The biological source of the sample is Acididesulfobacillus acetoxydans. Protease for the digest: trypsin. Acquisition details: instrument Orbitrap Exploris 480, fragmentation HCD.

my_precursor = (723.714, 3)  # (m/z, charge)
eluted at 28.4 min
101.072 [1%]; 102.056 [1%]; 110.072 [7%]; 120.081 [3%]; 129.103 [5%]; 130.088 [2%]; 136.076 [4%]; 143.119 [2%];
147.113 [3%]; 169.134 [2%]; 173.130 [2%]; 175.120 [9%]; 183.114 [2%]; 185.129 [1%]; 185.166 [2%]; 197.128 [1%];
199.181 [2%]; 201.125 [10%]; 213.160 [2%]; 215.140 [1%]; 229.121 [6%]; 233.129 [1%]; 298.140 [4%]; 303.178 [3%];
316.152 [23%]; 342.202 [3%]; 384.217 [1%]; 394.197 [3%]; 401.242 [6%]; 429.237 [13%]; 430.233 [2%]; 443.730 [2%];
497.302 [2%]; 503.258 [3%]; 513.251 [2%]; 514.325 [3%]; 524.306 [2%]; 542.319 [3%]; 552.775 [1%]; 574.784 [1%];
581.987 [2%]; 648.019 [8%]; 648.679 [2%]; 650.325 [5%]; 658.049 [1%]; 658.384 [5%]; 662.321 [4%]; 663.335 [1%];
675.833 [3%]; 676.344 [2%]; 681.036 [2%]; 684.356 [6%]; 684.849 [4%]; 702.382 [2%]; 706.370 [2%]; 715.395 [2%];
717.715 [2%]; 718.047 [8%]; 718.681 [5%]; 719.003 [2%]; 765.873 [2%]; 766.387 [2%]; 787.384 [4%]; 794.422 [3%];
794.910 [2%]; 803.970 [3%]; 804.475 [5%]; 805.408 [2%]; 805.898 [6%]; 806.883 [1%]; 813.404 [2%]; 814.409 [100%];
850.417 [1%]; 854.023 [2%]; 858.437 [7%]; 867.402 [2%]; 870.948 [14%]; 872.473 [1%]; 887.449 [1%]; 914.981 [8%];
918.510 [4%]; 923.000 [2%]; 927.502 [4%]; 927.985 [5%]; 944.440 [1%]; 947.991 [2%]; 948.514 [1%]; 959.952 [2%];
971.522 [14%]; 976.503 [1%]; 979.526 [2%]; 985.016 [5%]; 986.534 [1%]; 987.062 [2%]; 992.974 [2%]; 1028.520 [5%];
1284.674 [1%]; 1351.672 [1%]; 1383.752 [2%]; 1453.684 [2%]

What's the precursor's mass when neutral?
A neutral mass of 2168.120 Da follows from (m/z − 1.00728) × 3.

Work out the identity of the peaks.
immonium E	102.056
immonium H	110.072
immonium Y	136.076
a2	173.130
y1	175.120
b2-18	183.114
int(IV-28)	185.166
b2	201.125
int(IV)	213.160
b3-18	298.140
b3	316.152
a4	401.242
b4	429.237
y5	513.251
a5	514.325
b5-18	524.306
b5	542.319
y12-17^2	675.833
y12^2	684.356
precursor-18^3	717.715
precursor-17^3	718.047
y13^2	765.873
y14-18^2	805.408
y14-17^2	805.898
y14^2	814.409
y15^2	870.948
y16^2	927.502
y17-17^2	976.503
y17^2	985.016
y18^2	1028.520

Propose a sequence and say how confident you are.
LSDLLPYPMIVREEGSGHR
How sure: 99%
Not ruled out: none close
Probable co-eluting peptide: EVLIQTRPEAFVHFAEQR, 3+, precursor 724.05. Ions: b2 229.121, y2 303.178, b3 342.202, y4 503.258, y5 650.325, y6 787.384